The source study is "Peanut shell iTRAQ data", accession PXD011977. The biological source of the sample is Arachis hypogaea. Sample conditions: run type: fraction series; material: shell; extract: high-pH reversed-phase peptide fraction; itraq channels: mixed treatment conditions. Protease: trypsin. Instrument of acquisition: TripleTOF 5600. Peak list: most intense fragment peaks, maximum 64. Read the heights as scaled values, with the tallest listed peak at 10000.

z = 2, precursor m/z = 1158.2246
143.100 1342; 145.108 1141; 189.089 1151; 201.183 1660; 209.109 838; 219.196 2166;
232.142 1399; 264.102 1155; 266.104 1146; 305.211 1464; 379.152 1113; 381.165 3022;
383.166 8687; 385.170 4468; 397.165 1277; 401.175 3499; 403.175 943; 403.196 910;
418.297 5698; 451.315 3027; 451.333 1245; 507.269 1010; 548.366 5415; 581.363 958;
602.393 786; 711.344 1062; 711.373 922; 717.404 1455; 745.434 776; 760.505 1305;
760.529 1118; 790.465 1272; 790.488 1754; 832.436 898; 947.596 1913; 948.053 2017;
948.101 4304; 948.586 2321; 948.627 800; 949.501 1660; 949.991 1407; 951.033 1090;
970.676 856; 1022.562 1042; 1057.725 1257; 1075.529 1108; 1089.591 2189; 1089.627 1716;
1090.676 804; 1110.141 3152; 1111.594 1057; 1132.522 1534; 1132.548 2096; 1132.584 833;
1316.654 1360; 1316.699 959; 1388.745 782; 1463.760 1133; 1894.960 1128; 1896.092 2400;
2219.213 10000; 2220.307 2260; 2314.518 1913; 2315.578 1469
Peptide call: [iTRAQ8plex]-LPTEVISTISPLPVIK[iTRAQ8plex] 0.90
Elemental formula: C94[13C]14H187N23[15N]2O29; Precursor mass error: +0.4 ppm; Bonds covered: 5 of 15; Measured neutral mass: 2314.435 Da
Explained peaks:
143.100 1342 n/a; 145.108 1141 n/a; 189.089 1151 n/a; 201.183 1660 n/a; 209.109 838 n/a; 219.196 2166 n/a;
232.142 1399 n/a; 264.102 1155 n/a; 266.104 1146 n/a; 305.211 1464 cleaved tag; 379.152 1113 n/a; 381.165 3022 n/a;
383.166 8687 n/a; 385.170 4468 n/a; 397.165 1277 n/a; 401.175 3499 n/a; 403.175 943 n/a; 403.196 910 n/a;
418.297 5698 b(1); 451.315 3027 y(1); 451.333 1245 n/a; 507.269 1010 n/a; 548.366 5415 n/a; 581.363 958 n/a;
602.393 786 n/a; 711.344 1062 n/a; 711.373 922 n/a; 717.404 1455 n/a; 745.434 776 b(4); 760.505 1305 n/a;
760.529 1118 y(4); 790.465 1272 n/a; 790.488 1754 n/a; 832.436 898 n/a; 947.596 1913 n/a; 948.053 2017 n/a;
948.101 4304 n/a; 948.586 2321 n/a; 948.627 800 n/a; 949.501 1660 n/a; 949.991 1407 n/a; 951.033 1090 n/a;
970.676 856 y(6); 1022.562 1042 n/a; 1057.725 1257 n/a; 1075.529 1108 n/a; 1089.591 2189 n/a; 1089.627 1716 n/a;
1090.676 804 n/a; 1110.141 3152 n/a; 1111.594 1057 n/a; 1132.522 1534 n/a; 1132.548 2096 n/a; 1132.584 833 n/a;
1316.654 1360 n/a; 1316.699 959 n/a; 1388.745 782 n/a; 1463.760 1133 n/a; 1894.960 1128 n/a; 1896.092 2400 n/a;
2219.213 10000 n/a; 2220.307 2260 n/a; 2314.518 1913 n/a; 2315.578 1469 n/a